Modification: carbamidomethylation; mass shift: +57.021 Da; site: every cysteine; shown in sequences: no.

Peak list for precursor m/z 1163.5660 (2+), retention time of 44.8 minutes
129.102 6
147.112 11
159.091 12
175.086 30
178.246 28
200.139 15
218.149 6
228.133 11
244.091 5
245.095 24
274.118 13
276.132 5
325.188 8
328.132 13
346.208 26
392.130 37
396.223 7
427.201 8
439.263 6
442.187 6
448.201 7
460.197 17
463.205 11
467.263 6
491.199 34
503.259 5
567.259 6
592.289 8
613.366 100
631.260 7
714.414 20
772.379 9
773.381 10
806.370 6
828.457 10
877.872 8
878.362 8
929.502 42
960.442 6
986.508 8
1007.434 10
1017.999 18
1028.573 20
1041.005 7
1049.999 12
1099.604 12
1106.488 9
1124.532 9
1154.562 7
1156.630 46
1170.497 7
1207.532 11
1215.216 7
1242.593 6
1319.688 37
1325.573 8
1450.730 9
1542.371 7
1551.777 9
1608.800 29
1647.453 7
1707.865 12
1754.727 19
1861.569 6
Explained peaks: y1 at 147.112; y2 at 218.149; y4 at 346.208; y7 at 613.366; y8 at 714.414; y9 at 828.457; y10 at 929.502; y11 at 1028.573; y12 at 1099.604; y13 at 1156.630; y14 at 1319.688; y15 at 1450.730; y16 at 1551.777; y17 at 1608.800; y18 at 1707.865; y21^2+ at 1049.999; b2 at 228.133; b3 at 325.188; b9 at 1007.434; b10 at 1170.497; y1-H2O at 129.102; y21-CH4SO^2+ at 1017.999; a2 at 200.139; precursor-H2O^2+ at 1154.562; internal PM(+15.99) at 245.095; internal PM(+15.99)M(+15.99) at 392.130; internal PGLGA at 396.223; internal PGLGAA at 467.263; internal PM(+15.99)M(+15.99)V at 491.199
Shortlist:
1. NLPM(+15.99)M(+15.99)VGTMYGAVTNTPGLGAAK: 99%
Modified residues: oxidation on M4 and oxidation on M5
Formula: C99H164N26O32S3
Mass error: +0.3 ppm
Cleavages seen: 17 of 22
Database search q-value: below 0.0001

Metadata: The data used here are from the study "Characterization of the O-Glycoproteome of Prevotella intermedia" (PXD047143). This one is from Prevotella intermedia ATCC 25611 = DSM 20706. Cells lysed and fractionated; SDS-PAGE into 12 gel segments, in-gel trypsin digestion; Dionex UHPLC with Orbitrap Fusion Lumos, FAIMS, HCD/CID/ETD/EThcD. Conditions of this sample: strain: ATCC 25611. Protease for the digest: trypsin. Analysis was carried out on Orbitrap Fusion Lumos.